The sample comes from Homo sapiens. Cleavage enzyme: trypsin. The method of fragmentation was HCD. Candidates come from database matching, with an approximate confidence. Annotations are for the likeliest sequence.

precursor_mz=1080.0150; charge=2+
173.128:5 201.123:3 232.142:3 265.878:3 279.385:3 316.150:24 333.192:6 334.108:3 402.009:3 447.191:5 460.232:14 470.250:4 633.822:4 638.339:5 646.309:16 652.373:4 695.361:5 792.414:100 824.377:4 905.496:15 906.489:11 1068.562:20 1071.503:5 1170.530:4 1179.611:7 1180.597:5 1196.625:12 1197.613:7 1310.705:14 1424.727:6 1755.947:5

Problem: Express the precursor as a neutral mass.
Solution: Neutral mass: 2158.015 Da; formula: (m/z − 1.00728) × 2.

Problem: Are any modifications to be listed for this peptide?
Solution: None.

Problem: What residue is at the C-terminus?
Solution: K (lysine).

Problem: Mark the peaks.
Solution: 333.19: y2; 470.25: y3; 638.34: y5; 695.36: y6; 792.41: y7; 905.50: y8; 1068.56: y9; 1196.63: y10; 1424.73: y12; 201.12: b2; 316.15: b3; 447.19: b4; 173.13: a2; 1071.50: prec-NH3(2+); 334.11: internal-DMS; 460.23: internal-PGPAH; 646.31: internal-PGPAHW

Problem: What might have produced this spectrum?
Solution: SLDMSSNDIQYLPGPAHWK (confidence 99%)

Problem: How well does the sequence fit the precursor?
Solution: With a calculated m/z of 1080.0149, the error comes to 0.0 ppm.